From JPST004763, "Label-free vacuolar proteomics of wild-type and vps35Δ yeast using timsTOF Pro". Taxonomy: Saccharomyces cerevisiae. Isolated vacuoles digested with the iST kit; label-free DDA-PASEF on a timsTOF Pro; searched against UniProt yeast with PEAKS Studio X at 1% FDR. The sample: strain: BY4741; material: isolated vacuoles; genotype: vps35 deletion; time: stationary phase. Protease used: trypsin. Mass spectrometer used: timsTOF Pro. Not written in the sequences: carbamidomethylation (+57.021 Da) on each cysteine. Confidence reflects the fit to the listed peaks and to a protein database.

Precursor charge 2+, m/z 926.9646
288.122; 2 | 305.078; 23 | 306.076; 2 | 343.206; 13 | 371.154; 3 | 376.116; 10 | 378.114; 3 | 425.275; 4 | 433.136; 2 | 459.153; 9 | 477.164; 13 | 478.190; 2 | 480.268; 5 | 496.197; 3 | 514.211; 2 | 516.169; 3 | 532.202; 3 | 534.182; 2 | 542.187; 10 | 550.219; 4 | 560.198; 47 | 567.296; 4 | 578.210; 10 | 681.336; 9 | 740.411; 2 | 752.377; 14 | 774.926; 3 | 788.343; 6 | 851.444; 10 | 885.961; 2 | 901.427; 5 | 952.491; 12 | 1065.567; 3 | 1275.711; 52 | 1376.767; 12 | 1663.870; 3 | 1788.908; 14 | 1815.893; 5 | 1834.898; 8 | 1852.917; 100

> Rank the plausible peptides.
[Acetyl]-M[Oxidation]DATTPLLTVANSHPAR (firm, 99%)

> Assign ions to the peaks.
343.206 y3; 480.268 y4; 567.296 y5; 681.336 y6; 752.377 y7; 851.444 y8; 952.491 y9; 1065.567 y10; 1275.711 y12; 1376.767 y13; 774.926 y15^2+; 1663.870 y16; 305.078 b2; 376.116 b3; 477.164 b4; 578.210 b5; 788.343 b7; 901.427 b8; 459.153 b4-H2O; 514.211 b5-CH4SO; 560.198 b5-H2O; 550.219 a5; 1852.917 parent; 425.275 int. TPLL

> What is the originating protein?
Vacuolar calcium ion transporter (VCX1, Q99385), residues 1 to 17.

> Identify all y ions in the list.
y3, y4, y5, y6, y7, y8, y9, y10, y12, y13, y15 and y16.

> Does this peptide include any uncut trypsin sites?
There are none.

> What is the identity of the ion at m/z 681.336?
The m/z 681.336 peak is y6, meaning the last 6 residues (NSHPAR), charge 1+.